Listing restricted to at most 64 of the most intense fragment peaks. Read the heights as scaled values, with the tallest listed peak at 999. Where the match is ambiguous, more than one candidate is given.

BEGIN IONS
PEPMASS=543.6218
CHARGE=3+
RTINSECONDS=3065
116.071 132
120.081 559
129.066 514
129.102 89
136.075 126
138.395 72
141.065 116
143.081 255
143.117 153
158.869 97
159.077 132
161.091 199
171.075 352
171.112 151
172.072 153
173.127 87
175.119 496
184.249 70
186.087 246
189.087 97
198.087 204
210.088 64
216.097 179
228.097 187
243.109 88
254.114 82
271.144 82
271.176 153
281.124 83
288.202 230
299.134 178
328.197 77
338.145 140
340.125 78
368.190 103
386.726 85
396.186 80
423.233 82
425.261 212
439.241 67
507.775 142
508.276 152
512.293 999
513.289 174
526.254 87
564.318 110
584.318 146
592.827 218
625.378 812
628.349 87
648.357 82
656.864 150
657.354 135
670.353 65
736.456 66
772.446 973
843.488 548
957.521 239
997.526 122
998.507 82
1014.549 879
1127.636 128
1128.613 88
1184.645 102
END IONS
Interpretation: GASTGAGLGNAFLSHIR
Estimated probability: 99%
Modifications: none; Elemental formula: C70H113N23O22; Monoisotopic mass: 1627.8431 Da; Precursor mass error: +0.3 ppm; Explained intensity: 79%; Protein match: Obg-like ATPase 1 (ASPBRDRAFT_122179, A0A1L9UQP3); Species: Aspergillus brasiliensis; Neutral mass: 1627.844 Da; Order taken from the database: G1-A2
Fragment matches: 175.12 y1 | 288.20 y2 | 425.26 y3 | 512.29 y4 | 625.38 y5 | 772.45 y6 | 386.73 y6++ | 843.49 y7 | 957.52 y8 | 1014.55 y9 | 507.78 y9++ | 1127.64 y10 | 564.32 y10++ | 1184.65 y11 | 592.83 y11++ | 628.35 y12++ | 656.86 y13++ | 129.07 b2 | 216.10 b3 | 271.18 y2-NH3 | 997.53 y9-NH3 | 584.32 y11-NH3++ | 648.36 y13-NH3++ | 198.09 b3-H2O | 299.13 b4-H2O | 141.07 int. AS-H2O | 143.12 int. GL-CO | 159.08 int. AS | 161.09 int. ST-CO | 171.08 int. ST-H2O | 171.11 int. GL | 172.07 int. GN | 186.09 int. NA | 189.09 int. ST | 243.11 int. GNA | 120.08 imm F | 508.28 y9++ isotope

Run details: Sample species: Aspergillus brasiliensis CBS 101740. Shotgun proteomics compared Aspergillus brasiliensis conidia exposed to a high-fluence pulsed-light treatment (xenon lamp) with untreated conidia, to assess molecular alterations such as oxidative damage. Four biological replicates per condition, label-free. Sample details: strain: CBS 101740; material: conidia; treatment: untreated control; dose: 0 J/cm2. Peptides were produced with trypsin as the protease. Measurements were performed with Q Exactive HF as the instrument.